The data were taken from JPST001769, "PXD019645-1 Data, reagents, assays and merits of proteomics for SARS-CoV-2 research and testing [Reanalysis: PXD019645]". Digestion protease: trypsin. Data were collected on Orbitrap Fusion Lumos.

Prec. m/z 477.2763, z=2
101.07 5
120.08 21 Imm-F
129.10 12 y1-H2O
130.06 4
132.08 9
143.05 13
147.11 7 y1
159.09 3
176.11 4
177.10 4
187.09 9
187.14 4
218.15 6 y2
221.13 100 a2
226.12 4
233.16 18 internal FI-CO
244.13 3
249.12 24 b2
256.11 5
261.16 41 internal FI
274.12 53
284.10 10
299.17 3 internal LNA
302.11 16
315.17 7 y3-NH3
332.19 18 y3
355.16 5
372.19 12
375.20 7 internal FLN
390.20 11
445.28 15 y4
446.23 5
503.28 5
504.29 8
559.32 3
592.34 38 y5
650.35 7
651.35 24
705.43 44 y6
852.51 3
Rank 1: TFIFLNAK (almost certain)
Modified residues: none | Formula: C47H72N10O11 | Matched intensity: 61% | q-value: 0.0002 | Precursor neutral mass: 952.538 Da | Order not fixed by the main ion series: T1-F2